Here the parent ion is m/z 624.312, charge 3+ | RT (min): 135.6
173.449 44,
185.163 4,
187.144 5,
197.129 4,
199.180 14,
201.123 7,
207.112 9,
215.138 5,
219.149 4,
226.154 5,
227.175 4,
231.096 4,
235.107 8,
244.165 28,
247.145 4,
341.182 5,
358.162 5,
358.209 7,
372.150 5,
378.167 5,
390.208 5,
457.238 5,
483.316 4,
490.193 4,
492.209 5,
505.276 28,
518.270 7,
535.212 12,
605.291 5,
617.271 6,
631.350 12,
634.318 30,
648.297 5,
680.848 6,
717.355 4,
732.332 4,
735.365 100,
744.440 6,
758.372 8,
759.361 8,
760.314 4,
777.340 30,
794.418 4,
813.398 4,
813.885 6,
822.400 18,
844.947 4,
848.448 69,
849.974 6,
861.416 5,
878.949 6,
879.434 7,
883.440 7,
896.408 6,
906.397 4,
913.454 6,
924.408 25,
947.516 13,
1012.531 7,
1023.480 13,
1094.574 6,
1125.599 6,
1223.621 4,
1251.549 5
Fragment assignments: {"187.144": "internal IT-CO", "197.129": "internal IT-H2O", "207.112": "a(2)", "215.138": "internal IT", "219.149": "internal FV-CO", "226.154": "y(2)-H2O", "231.096": "internal TE", "235.107": "b(2)", "244.165": "y(2)", "247.145": "internal FV", "341.182": "y(3)-NH3", "358.162": "internal DIE", "358.209": "y(3)", "372.150": "internal AGQD", "378.167": "internal TEF", "492.209": "internal TEFN", "505.276": "y(4)", "535.212": "b(5)", "634.318": "y(5)", "648.297": "b(6)", "717.355": "y(6)-H2O", "735.365": "y(6)", "760.314": "b(7)-NH3", "777.340": "b(7)", "848.448": "y(7)", "896.408": "a(8)", "906.397": "b(8)-H2O", "924.408": "b(8)", "947.516": "y(8)", "1023.480": "b(9)", "1223.621": "y(10)"}
Candidates, best first:
1) YAGQDIEFVITEFNPK - confident, 99%
Mods: none; Elemental formula: C87H127N19O27; Monoisotopic mass: 1869.9149 Da; Matched intensity: 65%; Bonds covered: 11 of 15; Measured neutral mass: 1869.914 Da; Order not fixed by the main ion series: Y1-A2, G3-D5, P15-K16

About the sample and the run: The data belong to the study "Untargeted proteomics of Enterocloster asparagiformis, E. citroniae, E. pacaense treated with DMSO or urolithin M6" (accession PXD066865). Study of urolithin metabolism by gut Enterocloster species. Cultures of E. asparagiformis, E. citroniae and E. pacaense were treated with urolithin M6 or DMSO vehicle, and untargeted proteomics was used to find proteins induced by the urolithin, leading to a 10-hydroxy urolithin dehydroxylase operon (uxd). Experimental condition: material: cell lysate; treatment: vehicle (DMSO); time: 4 h. Enzymatic digestion was performed using trypsin. What were the spectra measured on? Orbitrap Fusion.